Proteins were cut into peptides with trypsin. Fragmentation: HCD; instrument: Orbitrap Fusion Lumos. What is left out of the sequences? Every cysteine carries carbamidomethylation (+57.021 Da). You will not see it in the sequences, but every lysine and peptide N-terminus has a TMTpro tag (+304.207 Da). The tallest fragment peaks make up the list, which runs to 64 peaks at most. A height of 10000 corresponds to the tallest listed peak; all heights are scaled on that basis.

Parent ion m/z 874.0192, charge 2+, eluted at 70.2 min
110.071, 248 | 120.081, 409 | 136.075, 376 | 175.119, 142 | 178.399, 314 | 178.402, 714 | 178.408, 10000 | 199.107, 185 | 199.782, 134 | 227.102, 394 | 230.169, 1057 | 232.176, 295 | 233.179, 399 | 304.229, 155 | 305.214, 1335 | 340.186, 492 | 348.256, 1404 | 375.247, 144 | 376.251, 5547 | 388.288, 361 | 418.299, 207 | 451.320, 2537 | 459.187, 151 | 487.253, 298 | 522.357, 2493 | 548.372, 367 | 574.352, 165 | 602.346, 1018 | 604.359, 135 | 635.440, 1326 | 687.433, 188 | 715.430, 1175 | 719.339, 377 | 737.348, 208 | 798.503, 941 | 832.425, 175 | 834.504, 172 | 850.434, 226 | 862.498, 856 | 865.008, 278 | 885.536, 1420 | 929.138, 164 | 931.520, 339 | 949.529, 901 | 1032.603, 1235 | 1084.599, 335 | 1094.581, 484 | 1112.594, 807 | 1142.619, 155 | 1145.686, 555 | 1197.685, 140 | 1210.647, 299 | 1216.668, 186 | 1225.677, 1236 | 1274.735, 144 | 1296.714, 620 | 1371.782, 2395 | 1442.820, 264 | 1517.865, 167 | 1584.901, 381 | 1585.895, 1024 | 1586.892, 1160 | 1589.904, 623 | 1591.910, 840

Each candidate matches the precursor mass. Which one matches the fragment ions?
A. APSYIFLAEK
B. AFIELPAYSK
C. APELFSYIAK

Which one? C, APELFSYIAK. For the b and y ions, the match counts are 5 for A, 4 for B and 17 for C.

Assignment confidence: 0.99
Annotated peaks:
451.32 → y1
522.36 → y2
635.44 → y3
798.50 → y4
885.54 → y5
1032.60 → y6
1145.69 → y7
1274.74 → y8
1371.78 → y9
376.25 → b1
602.35 → b3
715.43 → b4
862.50 → b5
949.53 → b6
1112.59 → b7
1225.68 → b8
1296.71 → b9
931.52 → b6-H2O
1094.58 → b7-H2O
348.26 → a1
574.35 → a3
687.43 → a4
834.50 → a5
1084.60 → a7
1197.69 → a8
865.01 → prec-H2O++
199.11 → PE-CO internal
227.10 → PE internal
340.19 → PEL internal
487.25 → PELF internal
737.35 → PELFSY internal
120.08 → Imm-F
136.08 → Imm-Y
305.21 → tag ion